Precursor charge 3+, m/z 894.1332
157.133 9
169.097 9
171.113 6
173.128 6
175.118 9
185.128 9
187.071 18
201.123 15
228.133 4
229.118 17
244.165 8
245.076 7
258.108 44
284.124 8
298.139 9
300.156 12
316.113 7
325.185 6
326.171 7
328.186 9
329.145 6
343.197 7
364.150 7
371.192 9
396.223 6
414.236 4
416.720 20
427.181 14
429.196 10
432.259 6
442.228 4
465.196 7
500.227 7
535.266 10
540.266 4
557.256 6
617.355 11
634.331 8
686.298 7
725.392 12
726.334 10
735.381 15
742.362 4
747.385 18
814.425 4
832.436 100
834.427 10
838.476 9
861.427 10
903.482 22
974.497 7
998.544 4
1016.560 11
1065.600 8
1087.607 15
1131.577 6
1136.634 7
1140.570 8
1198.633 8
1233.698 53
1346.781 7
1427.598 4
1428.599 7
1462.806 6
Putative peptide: ADALADEIATTFDLPAGAVIHQEALK
Reliability: 90%
Calculated monoisotopic mass: 2679.3756 Da
Share of listed intensity explained: 37%
Cleavages seen: 12 of 25
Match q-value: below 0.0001
Precursor neutral mass: 2679.378 Da
Peak annotations: b2 = 187.071, internal GAV = 228.133, b3 = 258.108, internal DAL = 300.156, internal ADE = 316.113, internal DLP = 326.171, internal QEA = 329.145, a4 = 343.197, internal TFD = 364.150, b4 = 371.192, internal PAGAV = 396.223, a5 = 414.236, internal LADE = 429.196, b5 = 442.228, internal TTFD = 465.196, b6 = 557.256, y12++ = 617.355, b7 = 686.298, y6 = 725.392, y7 = 838.476, y10 = 1065.600, y11 = 1136.634, y12 = 1233.698, y13 = 1346.781

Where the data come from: The study's record names Alteromonas macleodii and Ruegeria pomeroyi DSS-3. Sample conditions: strain: DSS-3; material: cells; medium: acetate. Digestion enzyme: trypsin. Instrument: Orbitrap Fusion.